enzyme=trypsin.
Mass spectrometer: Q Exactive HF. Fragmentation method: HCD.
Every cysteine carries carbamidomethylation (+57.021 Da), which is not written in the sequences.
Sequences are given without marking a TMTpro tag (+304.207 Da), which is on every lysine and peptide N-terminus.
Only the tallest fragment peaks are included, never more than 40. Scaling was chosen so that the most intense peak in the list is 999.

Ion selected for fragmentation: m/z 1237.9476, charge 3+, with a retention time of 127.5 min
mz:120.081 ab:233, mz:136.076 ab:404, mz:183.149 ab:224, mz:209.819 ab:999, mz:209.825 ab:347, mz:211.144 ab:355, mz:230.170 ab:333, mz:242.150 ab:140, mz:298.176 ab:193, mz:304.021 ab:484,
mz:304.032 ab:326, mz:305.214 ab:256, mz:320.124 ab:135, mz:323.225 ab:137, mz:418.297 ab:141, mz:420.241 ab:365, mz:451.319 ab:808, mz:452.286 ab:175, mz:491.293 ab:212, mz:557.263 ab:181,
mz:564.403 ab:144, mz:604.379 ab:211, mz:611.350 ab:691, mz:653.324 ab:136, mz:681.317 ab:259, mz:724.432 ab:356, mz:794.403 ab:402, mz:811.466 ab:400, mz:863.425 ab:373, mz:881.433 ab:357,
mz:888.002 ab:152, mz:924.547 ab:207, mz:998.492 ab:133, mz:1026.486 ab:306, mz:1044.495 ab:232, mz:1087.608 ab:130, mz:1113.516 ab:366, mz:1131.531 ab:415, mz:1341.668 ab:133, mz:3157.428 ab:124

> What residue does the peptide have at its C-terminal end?
K, lysine.

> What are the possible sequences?
DTCLSYSPLLQNMIDGFSDYYLSLCK
Assignment confidence: 99%

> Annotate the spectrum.
| m/z | ion |
|---|---|
| 451.319 | y1 |
| 611.350 | y2 |
| 724.432 | y3 |
| 811.466 | y4 |
| 924.547 | y5 |
| 1087.608 | y6 |
| 420.241 | b1 |
| 681.317 | b3 |
| 794.403 | b4 |
| 881.433 | b5 |
| 1044.495 | b6 |
| 1131.531 | b7 |
| 1341.668 | b9 |
| 863.425 | b5-H2O |
| 1026.486 | b6-H2O |
| 1113.516 | b7-H2O |
| 653.324 | a3 |
| 183.149 | int. PL-CO |
| 211.144 | int. PL |
| 242.150 | int. LQ |
| 298.176 | int. SPL |
| 320.124 | int. DGF |
| 452.286 | int. PLLQ |
| 120.081 | immonium F |
| 136.076 | immonium Y |
| 305.214 | cleaved tag |

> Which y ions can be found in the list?
y1, y2, y3, y4, y5 and y6.